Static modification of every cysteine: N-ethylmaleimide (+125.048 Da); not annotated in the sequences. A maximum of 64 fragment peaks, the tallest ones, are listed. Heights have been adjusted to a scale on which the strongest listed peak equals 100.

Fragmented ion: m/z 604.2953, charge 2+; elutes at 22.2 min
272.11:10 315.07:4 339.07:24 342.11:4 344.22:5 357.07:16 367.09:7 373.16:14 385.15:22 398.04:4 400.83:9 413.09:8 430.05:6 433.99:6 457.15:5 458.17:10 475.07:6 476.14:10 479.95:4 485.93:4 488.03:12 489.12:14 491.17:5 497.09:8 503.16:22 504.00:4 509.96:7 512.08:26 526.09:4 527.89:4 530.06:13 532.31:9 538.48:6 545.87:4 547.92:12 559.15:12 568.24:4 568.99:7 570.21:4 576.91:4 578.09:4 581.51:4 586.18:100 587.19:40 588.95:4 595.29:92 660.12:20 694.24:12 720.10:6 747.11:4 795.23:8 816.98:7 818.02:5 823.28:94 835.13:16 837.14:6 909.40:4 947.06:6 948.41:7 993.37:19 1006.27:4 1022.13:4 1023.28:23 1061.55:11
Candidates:
1) VDGIYTADPEK, 0.99
Modifications: none
Elemental formula: C53H82N12O20
Calculated mass: 1206.5768 Da
Bond coverage: 8 of 10
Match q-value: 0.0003
Ion assignments: 823.28 [y7]; 595.29 [p-H2O(2+)]; 385.15 [b4]; 660.12 [y6]; 993.37 [y9]; 835.13 [b8]; 357.07 [a4]; 373.16 [y3]; 530.06 [b5-H2O]; 488.03 [y4]; 559.15 [y5]; 1061.55 [b10]; 272.11 [b3]; 367.09 [b4-H2O]

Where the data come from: Digestion was done with trypsin. The instrument in this experiment was Orbitrap Fusion Lumos; ions were fragmented by CID. Low-resolution MS/MS; allow 0.5 m/z on fragment masses.